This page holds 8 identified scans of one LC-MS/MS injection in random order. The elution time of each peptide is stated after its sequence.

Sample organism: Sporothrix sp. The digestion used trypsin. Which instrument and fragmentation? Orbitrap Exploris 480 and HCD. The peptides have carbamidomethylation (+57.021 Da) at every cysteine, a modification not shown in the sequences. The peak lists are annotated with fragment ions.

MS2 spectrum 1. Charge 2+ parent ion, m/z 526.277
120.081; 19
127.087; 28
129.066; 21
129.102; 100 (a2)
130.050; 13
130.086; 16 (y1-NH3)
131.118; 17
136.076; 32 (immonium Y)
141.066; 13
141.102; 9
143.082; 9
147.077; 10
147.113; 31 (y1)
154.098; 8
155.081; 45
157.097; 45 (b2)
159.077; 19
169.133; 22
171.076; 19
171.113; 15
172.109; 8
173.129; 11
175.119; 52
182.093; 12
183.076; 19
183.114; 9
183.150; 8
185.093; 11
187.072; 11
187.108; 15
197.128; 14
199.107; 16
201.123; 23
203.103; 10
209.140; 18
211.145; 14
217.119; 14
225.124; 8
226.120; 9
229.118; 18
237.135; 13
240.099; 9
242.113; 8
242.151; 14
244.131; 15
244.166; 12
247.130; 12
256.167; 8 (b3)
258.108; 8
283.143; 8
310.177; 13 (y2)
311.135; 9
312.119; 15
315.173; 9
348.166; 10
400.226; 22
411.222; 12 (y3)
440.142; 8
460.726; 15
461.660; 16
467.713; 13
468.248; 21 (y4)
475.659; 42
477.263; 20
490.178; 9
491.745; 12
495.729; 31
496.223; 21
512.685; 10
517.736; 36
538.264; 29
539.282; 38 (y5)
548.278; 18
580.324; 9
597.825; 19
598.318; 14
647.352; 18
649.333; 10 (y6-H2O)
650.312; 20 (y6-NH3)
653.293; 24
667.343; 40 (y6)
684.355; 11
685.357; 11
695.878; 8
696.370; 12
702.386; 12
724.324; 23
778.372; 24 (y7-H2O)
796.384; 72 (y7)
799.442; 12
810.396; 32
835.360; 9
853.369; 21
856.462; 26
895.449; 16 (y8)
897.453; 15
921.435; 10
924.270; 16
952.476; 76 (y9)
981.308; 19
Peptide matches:
* VGVEQAGTYK (prob. 99%)
Elution time: 25.4 minutes

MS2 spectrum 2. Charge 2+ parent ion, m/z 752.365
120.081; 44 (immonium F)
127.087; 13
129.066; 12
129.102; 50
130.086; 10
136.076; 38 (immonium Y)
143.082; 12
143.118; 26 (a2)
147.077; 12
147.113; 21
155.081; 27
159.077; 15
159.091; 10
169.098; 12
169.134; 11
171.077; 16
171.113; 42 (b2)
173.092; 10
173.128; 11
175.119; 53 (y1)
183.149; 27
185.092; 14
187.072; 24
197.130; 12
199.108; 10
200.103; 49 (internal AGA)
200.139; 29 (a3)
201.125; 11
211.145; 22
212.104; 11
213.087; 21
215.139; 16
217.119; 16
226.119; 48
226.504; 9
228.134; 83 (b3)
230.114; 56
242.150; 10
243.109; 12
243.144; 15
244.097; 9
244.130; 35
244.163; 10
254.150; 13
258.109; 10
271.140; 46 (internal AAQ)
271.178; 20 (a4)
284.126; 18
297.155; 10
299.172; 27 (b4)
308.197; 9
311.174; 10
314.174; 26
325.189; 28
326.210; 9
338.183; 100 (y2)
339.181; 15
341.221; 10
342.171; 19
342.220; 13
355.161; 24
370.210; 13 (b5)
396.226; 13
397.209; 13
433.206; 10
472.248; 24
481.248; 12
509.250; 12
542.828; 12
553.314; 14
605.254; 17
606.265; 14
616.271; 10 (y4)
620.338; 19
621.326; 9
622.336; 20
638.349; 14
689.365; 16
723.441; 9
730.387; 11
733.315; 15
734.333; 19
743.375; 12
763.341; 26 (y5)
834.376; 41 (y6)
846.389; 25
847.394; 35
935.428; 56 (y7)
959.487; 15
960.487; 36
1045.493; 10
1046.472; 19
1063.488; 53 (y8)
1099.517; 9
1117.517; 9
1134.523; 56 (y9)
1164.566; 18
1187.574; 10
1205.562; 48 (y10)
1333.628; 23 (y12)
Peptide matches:
* VAGAAAQTAFYDYR (prob. 99%)
Elution time: 58.3 minutes

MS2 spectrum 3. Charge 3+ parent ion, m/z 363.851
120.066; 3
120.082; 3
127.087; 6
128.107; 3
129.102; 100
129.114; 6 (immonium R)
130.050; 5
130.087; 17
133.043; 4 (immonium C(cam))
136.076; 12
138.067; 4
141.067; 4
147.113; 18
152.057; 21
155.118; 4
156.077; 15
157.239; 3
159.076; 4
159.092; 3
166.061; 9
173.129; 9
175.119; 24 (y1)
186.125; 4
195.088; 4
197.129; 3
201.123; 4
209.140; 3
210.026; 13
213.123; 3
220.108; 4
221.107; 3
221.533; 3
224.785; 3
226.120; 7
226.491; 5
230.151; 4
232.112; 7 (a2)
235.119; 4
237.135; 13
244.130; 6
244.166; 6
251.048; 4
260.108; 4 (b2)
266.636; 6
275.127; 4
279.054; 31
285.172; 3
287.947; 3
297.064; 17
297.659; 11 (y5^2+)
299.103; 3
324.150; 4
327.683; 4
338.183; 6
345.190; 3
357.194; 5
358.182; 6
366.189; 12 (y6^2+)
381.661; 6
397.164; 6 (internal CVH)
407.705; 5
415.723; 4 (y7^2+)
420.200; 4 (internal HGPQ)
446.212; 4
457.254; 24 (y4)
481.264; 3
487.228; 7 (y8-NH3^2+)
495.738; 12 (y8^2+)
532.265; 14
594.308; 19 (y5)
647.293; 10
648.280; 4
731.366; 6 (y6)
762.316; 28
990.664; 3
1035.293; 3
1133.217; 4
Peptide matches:
* VCVHHGPQR (prob. 99%)
Elution time: 8.9 minutes

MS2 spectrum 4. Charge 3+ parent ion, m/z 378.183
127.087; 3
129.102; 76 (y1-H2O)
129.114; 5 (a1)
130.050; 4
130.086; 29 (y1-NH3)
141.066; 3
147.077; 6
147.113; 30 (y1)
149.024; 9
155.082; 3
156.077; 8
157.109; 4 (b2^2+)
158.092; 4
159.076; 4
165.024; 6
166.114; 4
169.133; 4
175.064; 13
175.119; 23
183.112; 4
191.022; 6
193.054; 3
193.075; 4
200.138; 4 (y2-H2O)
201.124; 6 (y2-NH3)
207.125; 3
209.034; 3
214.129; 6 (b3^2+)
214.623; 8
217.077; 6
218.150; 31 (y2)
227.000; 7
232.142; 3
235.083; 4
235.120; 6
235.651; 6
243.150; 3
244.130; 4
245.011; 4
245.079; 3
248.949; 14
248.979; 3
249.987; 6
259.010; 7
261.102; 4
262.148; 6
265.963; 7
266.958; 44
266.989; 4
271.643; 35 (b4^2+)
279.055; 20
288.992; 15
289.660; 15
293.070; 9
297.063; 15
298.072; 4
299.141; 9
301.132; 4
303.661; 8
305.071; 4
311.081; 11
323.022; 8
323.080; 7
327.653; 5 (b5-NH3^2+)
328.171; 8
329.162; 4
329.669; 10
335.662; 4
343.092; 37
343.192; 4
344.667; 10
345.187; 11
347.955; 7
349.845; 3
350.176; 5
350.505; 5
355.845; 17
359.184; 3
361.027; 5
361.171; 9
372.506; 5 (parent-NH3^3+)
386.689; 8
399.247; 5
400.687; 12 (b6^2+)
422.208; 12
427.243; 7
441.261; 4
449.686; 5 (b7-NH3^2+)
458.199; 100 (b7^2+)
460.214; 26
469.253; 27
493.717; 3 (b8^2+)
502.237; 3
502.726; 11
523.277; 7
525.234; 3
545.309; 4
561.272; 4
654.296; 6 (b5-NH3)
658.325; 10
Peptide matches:
* RRNDEEDAK (prob. 98%)
Elution time: 3.6 minutes

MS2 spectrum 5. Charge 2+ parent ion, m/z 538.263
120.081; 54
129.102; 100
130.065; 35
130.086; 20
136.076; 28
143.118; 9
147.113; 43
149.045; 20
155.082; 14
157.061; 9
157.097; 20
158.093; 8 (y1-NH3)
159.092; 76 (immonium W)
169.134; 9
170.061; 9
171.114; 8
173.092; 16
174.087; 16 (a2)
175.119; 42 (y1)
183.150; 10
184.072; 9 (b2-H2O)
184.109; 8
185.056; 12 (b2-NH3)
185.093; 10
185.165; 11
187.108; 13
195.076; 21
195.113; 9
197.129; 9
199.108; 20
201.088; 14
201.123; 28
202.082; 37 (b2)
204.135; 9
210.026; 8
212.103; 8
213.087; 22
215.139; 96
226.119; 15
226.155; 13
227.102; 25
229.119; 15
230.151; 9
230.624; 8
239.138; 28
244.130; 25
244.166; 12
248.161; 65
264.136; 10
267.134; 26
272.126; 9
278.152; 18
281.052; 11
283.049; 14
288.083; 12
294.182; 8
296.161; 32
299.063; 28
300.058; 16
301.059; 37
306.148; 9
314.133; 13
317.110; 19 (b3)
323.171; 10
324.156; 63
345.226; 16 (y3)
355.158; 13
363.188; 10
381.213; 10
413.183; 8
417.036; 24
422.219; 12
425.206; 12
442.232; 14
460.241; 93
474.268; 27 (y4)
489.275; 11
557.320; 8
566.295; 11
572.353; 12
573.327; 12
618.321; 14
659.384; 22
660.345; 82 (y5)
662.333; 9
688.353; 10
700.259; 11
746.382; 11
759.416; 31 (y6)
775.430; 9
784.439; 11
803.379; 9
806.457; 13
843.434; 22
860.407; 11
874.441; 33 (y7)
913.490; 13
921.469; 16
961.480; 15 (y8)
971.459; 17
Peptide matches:
* NSDVWEVAR (prob. 99%)
Elution time: 48.6 minutes

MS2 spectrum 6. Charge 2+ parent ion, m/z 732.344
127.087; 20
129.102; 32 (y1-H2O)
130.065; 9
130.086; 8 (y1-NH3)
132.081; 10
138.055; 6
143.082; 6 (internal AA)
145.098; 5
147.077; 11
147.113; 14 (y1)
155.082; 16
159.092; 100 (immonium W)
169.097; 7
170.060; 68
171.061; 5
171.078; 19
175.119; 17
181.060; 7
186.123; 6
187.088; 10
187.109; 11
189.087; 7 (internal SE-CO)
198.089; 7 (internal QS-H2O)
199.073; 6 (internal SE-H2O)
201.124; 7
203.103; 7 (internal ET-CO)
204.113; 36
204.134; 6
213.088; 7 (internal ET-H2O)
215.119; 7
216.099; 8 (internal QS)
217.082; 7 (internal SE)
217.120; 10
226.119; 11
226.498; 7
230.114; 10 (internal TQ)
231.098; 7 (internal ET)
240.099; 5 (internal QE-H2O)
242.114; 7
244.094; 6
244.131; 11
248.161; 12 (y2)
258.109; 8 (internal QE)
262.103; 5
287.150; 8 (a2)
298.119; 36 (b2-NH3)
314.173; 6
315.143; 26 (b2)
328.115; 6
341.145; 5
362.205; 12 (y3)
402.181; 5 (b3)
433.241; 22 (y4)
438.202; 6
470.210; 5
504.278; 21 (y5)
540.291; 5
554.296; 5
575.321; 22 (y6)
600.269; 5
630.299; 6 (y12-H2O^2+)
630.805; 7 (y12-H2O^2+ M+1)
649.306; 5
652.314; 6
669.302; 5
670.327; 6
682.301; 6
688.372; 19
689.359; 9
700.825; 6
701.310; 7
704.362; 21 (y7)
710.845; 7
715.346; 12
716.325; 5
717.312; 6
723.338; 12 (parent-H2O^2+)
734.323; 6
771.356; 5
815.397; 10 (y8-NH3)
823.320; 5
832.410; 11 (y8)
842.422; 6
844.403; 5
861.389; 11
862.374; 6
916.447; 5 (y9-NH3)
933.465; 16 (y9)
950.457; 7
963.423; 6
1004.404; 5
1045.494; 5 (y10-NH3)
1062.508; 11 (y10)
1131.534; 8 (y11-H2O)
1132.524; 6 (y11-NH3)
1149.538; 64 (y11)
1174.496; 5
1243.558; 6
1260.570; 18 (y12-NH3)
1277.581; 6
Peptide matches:
* WQSETQEAAANTK (prob. 99%)
Elution time: 25.3 minutes

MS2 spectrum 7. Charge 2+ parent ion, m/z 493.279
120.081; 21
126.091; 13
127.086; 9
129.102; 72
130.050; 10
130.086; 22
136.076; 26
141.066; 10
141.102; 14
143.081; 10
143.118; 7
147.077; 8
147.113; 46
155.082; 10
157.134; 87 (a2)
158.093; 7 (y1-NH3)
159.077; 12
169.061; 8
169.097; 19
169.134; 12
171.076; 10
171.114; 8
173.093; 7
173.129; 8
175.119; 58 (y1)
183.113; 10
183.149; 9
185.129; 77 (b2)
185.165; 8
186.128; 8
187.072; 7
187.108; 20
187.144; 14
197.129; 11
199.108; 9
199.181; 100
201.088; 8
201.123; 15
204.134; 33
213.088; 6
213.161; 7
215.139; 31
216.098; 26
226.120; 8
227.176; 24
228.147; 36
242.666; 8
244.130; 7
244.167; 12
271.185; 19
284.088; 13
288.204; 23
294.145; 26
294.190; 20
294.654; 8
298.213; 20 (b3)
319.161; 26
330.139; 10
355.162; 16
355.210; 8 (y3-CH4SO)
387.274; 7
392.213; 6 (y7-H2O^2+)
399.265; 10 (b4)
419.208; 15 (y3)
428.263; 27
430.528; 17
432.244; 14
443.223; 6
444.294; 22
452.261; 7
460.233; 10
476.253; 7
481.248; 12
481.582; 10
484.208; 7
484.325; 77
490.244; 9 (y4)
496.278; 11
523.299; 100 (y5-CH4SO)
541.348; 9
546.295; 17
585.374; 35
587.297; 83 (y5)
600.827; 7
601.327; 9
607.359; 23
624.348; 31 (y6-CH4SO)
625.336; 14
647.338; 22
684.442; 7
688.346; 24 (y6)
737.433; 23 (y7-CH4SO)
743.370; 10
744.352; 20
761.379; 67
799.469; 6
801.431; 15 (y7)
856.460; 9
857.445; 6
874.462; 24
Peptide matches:
* ALLTPAPM(ox)R (prob. 99%)
Probable second peptide in the scan: LLNTNIDGK (2+), giving y1 = 147.113, y2 = 204.134, b2 = 227.176, y3 = 319.161, y4 = 432.244, y6 = 647.338, y7 = 761.379, y8 = 874.462
Elution time: 34.2 minutes

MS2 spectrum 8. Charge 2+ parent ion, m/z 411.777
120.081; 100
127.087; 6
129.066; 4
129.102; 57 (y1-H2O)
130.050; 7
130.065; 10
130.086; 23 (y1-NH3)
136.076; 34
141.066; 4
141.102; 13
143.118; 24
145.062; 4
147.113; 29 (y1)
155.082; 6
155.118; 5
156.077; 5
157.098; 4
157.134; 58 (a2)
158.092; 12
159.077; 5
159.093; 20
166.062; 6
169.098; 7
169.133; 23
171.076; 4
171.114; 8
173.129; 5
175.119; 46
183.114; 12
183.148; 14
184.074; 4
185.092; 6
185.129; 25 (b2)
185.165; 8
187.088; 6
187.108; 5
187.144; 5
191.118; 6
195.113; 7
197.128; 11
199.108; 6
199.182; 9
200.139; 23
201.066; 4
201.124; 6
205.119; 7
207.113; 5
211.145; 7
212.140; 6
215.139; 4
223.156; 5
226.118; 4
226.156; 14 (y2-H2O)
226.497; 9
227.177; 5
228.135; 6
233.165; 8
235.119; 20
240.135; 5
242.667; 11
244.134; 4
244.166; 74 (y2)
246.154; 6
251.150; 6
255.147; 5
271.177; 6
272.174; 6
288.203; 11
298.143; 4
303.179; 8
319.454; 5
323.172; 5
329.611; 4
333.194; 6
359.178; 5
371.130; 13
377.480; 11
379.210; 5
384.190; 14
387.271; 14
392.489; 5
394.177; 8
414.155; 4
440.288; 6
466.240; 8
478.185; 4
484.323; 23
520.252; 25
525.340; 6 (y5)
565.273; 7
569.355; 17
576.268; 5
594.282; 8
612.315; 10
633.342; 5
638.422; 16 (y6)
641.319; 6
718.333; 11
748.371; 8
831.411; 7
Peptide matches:
* AIILPAPK (prob. 85%)
* none of these (prob. 15%)
Elution time: 48.3 minutes